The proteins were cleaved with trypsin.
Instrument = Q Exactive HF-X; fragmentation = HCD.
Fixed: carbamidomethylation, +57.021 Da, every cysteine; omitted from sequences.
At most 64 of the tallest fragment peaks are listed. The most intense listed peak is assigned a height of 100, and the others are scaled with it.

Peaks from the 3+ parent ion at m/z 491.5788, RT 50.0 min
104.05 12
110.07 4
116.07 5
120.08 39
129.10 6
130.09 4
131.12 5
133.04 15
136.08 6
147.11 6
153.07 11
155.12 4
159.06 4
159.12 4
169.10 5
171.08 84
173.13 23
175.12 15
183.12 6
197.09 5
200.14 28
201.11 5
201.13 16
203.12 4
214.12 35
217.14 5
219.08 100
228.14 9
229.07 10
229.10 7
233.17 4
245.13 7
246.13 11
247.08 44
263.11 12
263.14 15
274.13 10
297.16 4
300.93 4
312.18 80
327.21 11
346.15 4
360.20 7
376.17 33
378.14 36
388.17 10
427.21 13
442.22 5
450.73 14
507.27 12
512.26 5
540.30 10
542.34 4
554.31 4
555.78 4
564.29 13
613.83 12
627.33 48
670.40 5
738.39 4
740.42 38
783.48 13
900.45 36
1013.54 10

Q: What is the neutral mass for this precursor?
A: Mass (neutral) 1471.715 Da, computed as (m/z − 1.00728) × 3.

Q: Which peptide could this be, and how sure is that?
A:
#1 DMVNLCLSIDHR (99%)

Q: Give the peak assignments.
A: M immonium 104.05, H immonium 110.07, C(cam) immonium 133.04, internal LS-CO 173.13, y1 175.12, internal LS-H2O 183.12, internal NL-CO 200.14, internal LS 201.13, internal VN 214.12, a2 219.08, internal NL 228.14, b2-H2O 229.07, internal LC-CO 246.13, b2 247.08, internal LC 274.13, y2 312.18, internal VNL 327.21, b3 346.15, internal NLC 388.17, y3 427.21, y7-NH3^2+ 442.22, y7^2+ 450.73, y8^2+ 507.27, y4 540.30, y9-NH3^2+ 555.78, y9^2+ 564.29, y10^2+ 613.83, y5 627.33, y6 740.42, y7 900.45, y8 1013.54

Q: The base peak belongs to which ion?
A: The peak at m/z 219.08 is a2: the first 2 residues (DM), charge 1+, minus CO.

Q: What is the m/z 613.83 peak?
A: The ion observed at m/z 613.83 is y10^2+. It represents the last 10 residues (VNLCLSIDHR), charge 2+.

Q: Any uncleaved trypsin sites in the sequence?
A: Count: 0.

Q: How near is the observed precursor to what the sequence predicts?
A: With a calculated m/z of 491.5710, the error comes to +15.9 ppm.